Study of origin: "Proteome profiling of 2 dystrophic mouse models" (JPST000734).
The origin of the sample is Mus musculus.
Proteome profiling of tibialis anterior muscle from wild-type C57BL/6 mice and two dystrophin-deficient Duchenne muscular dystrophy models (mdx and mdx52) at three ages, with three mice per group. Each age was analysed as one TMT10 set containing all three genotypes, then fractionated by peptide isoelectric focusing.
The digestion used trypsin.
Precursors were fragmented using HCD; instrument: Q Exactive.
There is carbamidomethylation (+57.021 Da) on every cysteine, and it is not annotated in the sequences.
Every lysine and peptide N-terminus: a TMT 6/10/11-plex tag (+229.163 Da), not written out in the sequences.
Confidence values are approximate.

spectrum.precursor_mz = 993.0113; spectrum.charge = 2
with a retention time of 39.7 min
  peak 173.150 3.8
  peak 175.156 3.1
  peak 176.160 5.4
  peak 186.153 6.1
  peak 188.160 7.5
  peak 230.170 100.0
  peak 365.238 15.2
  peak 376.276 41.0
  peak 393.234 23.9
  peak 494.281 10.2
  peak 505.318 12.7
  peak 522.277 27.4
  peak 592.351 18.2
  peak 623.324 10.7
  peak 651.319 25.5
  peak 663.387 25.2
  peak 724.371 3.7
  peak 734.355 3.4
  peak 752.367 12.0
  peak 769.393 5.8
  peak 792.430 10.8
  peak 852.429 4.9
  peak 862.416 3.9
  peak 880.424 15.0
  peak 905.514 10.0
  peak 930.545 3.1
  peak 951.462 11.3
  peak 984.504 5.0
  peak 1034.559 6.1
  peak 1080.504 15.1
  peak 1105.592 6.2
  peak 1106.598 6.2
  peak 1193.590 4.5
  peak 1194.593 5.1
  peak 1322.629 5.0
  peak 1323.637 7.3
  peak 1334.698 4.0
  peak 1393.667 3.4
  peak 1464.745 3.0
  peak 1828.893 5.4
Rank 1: YEETQAELEASQ(deam)K
P(correct): 99%
Monoisotopic mass: 1984.0043 Da
Precursor mass error: +1.9 ppm
Bonds covered: 12 of 12
Source protein: Myosin-4 (Myh4, Q5SX39)
Protein positions: 1464-1476
Organism: Mus musculus
Peak labels:
* 376.276 = y1
* 505.318 = y2
* 592.351 = y3
* 663.387 = y4
* 792.430 = y5
* 905.514 = y6
* 1034.559 = y7
* 1105.592 = y8
* 1334.698 = y10
* 393.234 = b1
* 522.277 = b2
* 651.319 = b3
* 752.367 = b4
* 880.424 = b5
* 951.462 = b6
* 1080.504 = b7
* 1193.590 = b8
* 1322.629 = b9
* 1393.667 = b10
* 734.355 = b4-H2O
* 862.416 = b5-H2O
* 365.238 = a1
* 494.281 = a2
* 623.324 = a3
* 724.371 = a4
* 852.429 = a5
* 984.504 = prec-NH3++
* 230.170 = intact tag
* 1106.598 = y8 M+1
* 1194.593 = b8 M+1
* 1323.637 = b9 M+1